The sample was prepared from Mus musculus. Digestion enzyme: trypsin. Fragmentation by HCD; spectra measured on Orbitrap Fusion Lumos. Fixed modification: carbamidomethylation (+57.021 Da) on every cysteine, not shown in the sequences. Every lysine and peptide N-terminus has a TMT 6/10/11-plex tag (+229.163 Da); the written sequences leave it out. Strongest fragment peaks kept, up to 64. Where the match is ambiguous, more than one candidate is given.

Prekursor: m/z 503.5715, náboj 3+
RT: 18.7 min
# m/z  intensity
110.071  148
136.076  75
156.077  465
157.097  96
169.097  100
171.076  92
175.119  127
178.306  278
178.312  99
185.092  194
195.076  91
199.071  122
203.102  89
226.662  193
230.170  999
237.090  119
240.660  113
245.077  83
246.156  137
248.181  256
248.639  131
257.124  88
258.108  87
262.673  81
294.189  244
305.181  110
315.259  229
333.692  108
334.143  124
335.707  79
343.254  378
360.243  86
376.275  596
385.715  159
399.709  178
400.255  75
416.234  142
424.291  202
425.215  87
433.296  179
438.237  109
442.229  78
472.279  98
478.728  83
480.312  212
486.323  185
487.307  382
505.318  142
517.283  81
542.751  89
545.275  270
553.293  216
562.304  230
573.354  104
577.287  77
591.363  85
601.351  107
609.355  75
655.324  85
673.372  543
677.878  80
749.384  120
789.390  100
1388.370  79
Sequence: IHEGCEEPATH
Conf.: high
Next best: none in contention
PTMs: only the fixed ones | Elemental formula: C60[13C]4H98N17[15N]O22S | Intensity explained: 29% | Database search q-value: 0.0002 | Neutral mass: 1507.693 Da | Peptide ends: one end was not made by the enzyme
Labelled peaks:
- 110.071: immonium H
- 156.077: y1
- 230.170: whole tag
- 240.660: b2^2
- 257.124: y2
- 305.181: b3^2
- 315.259: a1
- 333.692: b4^2
- 343.254: b1
- 425.215: y4
- 480.312: b2
- 542.751: b7^2
- 609.355: b3